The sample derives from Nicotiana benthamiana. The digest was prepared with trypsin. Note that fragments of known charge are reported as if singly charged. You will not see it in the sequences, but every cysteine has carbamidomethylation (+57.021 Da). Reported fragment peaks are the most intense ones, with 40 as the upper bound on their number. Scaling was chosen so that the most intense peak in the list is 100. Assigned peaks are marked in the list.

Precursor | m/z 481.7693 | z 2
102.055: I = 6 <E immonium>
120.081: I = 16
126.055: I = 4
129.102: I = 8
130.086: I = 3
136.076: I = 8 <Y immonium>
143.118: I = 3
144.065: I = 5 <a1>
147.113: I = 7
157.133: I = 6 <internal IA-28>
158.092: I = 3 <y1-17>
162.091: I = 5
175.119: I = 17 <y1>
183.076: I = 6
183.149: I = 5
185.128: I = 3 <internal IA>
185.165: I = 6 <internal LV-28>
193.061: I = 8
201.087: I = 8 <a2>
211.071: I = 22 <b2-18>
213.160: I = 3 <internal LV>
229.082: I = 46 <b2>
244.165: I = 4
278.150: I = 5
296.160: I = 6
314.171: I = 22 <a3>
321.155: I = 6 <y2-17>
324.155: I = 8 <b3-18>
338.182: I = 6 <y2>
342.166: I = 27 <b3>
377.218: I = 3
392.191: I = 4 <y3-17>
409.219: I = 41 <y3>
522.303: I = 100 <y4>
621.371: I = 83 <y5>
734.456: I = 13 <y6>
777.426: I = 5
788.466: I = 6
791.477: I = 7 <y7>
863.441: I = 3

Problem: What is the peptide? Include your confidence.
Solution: [Acetyl]-EGLVIAYR [fairly confident, 90%]